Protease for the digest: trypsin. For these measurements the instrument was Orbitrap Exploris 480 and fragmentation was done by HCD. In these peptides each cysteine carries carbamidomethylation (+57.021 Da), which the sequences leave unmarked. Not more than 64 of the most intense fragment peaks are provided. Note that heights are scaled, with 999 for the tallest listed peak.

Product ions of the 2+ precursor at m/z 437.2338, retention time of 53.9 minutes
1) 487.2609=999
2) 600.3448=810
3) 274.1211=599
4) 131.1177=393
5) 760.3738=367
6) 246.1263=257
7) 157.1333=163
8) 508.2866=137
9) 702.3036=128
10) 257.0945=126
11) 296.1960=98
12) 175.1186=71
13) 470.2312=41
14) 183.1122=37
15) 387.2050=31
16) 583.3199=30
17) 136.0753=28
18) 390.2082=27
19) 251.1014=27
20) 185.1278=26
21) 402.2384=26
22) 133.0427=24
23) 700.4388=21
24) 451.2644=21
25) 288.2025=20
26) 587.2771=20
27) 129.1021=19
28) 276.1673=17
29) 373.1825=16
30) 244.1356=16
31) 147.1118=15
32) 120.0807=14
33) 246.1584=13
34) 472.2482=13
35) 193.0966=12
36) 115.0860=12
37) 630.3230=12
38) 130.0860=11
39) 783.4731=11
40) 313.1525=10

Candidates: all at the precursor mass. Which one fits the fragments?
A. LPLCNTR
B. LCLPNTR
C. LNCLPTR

Option B, LCLPNTR. The b and y ion matches total 4 for A, 9 for B and 3 for C.

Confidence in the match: 0.99
Annotated peaks: y4 487.2609 | y5 600.3448 | b2 274.1211 | y6 760.3738 | a2 246.1263 | y1 175.1186 | y4-NH3 470.2312 | b3 387.2050 | y5-NH3 583.3199 | y3 390.2082 | immonium C(cam) 133.0427 | y2 276.1673 | y3-NH3 373.1825 | y4++ 244.1356 | int(PNT) 313.1525